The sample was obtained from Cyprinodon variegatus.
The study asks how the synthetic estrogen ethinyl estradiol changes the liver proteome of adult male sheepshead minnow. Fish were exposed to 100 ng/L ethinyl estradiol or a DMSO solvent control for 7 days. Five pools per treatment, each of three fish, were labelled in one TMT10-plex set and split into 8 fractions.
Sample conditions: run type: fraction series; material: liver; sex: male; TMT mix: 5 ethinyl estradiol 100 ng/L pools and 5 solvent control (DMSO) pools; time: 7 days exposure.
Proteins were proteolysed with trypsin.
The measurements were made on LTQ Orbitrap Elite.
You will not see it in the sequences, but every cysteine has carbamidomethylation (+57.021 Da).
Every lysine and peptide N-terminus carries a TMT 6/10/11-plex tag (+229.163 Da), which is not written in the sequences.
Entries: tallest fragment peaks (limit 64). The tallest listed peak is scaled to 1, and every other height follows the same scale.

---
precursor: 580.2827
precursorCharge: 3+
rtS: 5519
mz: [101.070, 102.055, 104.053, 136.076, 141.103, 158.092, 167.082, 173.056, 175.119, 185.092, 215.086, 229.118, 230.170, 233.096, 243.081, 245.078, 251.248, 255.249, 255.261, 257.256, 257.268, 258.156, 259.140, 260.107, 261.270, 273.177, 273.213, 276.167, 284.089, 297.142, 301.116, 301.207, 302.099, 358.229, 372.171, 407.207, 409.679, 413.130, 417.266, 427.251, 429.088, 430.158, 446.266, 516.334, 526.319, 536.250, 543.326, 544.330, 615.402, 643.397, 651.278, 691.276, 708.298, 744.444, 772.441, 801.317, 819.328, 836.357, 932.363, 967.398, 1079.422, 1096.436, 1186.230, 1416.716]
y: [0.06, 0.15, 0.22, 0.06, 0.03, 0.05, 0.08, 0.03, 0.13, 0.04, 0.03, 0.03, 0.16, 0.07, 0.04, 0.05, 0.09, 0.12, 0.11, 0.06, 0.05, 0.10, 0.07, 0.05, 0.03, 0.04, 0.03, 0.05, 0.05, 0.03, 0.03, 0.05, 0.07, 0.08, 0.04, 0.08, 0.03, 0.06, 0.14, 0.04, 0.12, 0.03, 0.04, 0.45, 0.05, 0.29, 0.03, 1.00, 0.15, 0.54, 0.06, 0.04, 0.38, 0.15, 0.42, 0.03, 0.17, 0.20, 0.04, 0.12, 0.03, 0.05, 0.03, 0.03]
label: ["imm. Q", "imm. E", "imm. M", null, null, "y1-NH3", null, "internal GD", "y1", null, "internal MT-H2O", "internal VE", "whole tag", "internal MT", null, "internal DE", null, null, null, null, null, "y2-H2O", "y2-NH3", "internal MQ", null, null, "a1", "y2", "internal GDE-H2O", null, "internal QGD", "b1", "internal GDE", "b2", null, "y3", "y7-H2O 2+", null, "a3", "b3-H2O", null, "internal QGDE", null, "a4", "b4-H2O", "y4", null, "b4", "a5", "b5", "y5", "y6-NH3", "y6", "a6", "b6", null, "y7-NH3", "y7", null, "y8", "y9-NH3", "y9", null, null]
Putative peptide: AGSVVEMQGDEMTR
How sure: 0.99
Chemical formula: C67[13C]4H120N19[15N]O26S2 | Theoretical neutral mass: 1737.8229 Da | Error: +2.0 ppm | Backbone bonds with an ion: 12 of 13 | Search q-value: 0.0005 | From protein: Isocitrate dehydrogenase [NADP] (A0A3Q2C9H4) | Location: 7-20 | Protein's organism: Cyprinodon variegatus | Neutral mass: 1737.826 Da